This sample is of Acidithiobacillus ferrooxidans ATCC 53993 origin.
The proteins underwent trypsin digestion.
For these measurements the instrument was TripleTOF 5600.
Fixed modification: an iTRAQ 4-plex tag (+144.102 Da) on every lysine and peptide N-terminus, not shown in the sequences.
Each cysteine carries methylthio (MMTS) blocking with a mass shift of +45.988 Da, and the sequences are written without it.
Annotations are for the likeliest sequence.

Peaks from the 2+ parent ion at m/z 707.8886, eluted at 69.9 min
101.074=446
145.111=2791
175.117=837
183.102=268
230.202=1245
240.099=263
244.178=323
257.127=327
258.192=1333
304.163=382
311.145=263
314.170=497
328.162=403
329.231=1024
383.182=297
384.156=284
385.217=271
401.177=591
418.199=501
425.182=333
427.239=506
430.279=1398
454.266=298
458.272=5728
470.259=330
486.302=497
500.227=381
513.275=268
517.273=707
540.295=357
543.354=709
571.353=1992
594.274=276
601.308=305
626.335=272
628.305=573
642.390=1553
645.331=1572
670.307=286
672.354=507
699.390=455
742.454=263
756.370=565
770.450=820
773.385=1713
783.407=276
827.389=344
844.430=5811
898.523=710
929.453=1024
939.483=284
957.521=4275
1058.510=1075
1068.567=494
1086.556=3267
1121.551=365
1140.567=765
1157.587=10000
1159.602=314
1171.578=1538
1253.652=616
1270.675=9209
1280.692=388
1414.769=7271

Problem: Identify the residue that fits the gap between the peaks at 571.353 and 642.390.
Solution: Gap of 71.037 observed, consistent with residue mass 71.037 for alanine (A).

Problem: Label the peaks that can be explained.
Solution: 175.12 y1 | 304.16 y2 | 418.20 y3 | 517.27 y4 | 645.33 y5 | 773.39 y6 | 844.43 y7 | 957.52 y8 | 1086.56 y9 | 1157.59 y10 | 258.19 b1 | 329.23 b2 | 458.27 b3 | 571.35 b4 | 642.39 b5 | 770.45 b6 | 898.52 b7 | 401.18 y3-NH3 | 628.31 y5-NH3 | 314.17 y5-H2O++ | 756.37 y6-NH3 | 827.39 y7-NH3 | 939.48 y8-H2O | 470.26 y8-H2O++ | 1140.57 y10-NH3 | 230.20 a1 | 430.28 a3 | 742.45 a6 | 699.39 parent-NH3++ | 1414.77 parent | 328.16 int. AQQ | 145.11 tag ion

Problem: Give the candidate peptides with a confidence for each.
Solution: IAEIAQQVNER (prob. 0.99)

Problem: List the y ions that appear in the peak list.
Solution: y1, y2, y3, y4, y5, y6, y7, y8, y9 and y10.